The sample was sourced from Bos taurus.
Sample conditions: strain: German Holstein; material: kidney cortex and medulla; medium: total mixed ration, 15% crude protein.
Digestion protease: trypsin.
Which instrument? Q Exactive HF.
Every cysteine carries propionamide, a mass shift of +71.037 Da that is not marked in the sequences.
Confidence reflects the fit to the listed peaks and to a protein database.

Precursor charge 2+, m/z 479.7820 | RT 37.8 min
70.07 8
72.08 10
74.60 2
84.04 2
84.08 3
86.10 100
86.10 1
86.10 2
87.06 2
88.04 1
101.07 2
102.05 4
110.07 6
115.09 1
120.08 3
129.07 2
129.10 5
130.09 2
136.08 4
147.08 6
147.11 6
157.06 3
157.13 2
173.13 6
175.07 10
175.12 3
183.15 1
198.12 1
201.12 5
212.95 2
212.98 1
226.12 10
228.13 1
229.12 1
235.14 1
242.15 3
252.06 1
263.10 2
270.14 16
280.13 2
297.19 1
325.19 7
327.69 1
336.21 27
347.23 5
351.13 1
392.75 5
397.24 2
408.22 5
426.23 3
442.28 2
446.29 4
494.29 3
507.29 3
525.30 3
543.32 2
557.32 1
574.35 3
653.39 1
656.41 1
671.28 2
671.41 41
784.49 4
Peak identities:
* 86.10 = imm(L/I)
* 671.41 = y6+
* 336.21 = y6++
* 270.14 = b3-H2O+
* 175.07 = b2+
* 226.12 = internal-PQ
* 72.08 = imm(V)
* 70.07 = imm(P)
* 325.19 = internal-PQV
* 173.13 = internal-SL-CO
* 147.11 = y1+
* 147.08 = a2+
* 201.12 = internal-SL
* 129.10 = y1-H2O+
* 392.75 = y7++
* 347.23 = y3+
* 446.29 = y4+
* 784.49 = y7+
* 84.08 = imm(K-NH3)
* 525.30 = internal-PQVTV
* 426.23 = internal-SLPQ
* 157.06 = b2-H2O+
* 574.35 = y5+
* 84.04 = imm(Q-NH3)
* 130.09 = y1-NH3+
* 101.07 = imm(Q)
* 228.13 = internal-QV
* 327.69 = y6-NH3++
* 557.32 = y5-NH3+
* 653.39 = y6-H2O+
* 198.12 = internal-PQ-CO
Assignment: SSLPQVTVK
Probability: 99%
Could also be: none
Modifications: none | Calculated mass: 957.5495 Da | Error: -0.1 ppm | Explained intensity: 81% | Cleavages seen: 6 of 8 | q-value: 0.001 | Specificity: one end was not made by the enzyme